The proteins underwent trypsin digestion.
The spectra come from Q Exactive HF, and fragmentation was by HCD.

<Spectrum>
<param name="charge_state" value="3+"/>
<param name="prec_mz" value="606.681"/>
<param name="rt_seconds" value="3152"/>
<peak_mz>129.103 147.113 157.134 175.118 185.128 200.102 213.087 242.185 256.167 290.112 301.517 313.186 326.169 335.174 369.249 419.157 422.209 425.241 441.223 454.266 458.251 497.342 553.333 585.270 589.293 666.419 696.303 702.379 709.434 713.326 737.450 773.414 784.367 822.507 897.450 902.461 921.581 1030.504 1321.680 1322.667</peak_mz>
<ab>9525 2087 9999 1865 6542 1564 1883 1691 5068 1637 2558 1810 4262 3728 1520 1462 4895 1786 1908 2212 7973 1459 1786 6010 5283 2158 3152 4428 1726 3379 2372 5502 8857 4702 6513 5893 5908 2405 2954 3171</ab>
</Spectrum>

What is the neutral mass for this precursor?
1817.021 Da, the result of (m/z minus 1.00728) times 3.

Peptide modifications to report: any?
None.

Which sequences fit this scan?
IAALKPDLVIAQYSGMK
Chance of being right: 0.99
Not ruled out: none close

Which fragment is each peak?
y1-H2O at 129.103, y1 at 147.113, a2 at 157.134, b2 at 185.128, int AQ at 200.102, int PD at 213.087, int LK at 242.185, b3 at 256.167, int IAQ at 313.186, int PDL at 326.169, y3 at 335.174, b4 at 369.249, y4 at 422.209, int PDLV at 425.241, int LKPD at 454.266, b5 at 497.342, y5 at 585.270, y6-NH3 at 696.303, b7 at 709.434, y6 at 713.326, y14-NH3++ at 773.414, y7 at 784.367, b8 at 822.507, y8 at 897.450, b9 at 921.581, y12 at 1321.680